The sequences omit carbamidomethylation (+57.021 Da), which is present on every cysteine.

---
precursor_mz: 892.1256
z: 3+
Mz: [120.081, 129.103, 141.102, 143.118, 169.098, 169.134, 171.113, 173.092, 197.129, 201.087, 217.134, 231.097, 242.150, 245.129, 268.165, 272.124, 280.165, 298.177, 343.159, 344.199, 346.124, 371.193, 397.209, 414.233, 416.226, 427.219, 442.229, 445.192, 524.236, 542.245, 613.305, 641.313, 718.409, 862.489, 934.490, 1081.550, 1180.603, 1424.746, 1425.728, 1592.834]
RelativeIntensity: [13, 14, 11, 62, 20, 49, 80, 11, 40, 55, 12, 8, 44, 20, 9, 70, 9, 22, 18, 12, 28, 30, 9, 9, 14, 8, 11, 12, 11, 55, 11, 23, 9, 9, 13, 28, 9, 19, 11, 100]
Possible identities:
1. AVAEAPVTEDVPAPFVFTDSAADKVK [fairly confident]
Mods: none
Theoretical neutral mass: 2673.3538 Da
Matched intensity: 92%
Cleavages seen: 9 of 25
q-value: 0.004
Taxon: Cupriavidus necator
Neutral mass: 2673.355 Da
Residues the ladder does not order: A1-V2, P6-V11, P12-A13, P14-V16, T18-D19, S20-K26
Peak annotations:
- 718.409: y7
- 934.490: y9
- 1081.550: y10
- 1424.746: y13
- 1592.834: y15
- 171.113: b2
- 242.150: b3
- 371.193: b4
- 442.229: b5
- 129.103: y1-H2O
- 143.118: a2
- 414.233: a5
- 141.102: int AP-CO
- 169.098: int AP
- 169.134: int PV-CO
- 173.092: int AE-CO
- 197.129: int PV
- 201.087: int AE
- 217.134: int PF-CO
- 231.097: int TE
- 245.129: int PF
- 268.165: int APV
- 272.124: int AEA
- 280.165: int PVT-H2O
- 298.177: int PVT
- 344.199: int PFV
- 346.124: int TED
- 397.209: int EAPV
- 427.219: int PVTE
- 445.192: int VTED
- 542.245: int PVTED
- 641.313: int PVTEDV
- 120.081: imm(F)

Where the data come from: The specimen is from Cupriavidus necator H16. The sample: strain: Re2058/pCB113 (derived from H16); material: promoter pull-down eluate from crude protein extract; medium: mineral salts medium with canola oil and urea; treatment: promoter DNA pull-down. Peptides were generated by digestion with trypsin. Spectra were acquired on Q Exactive HF. These are deconvoluted peaks, so an ion of higher charge, the precursor included, can appear at its 1+ m/z.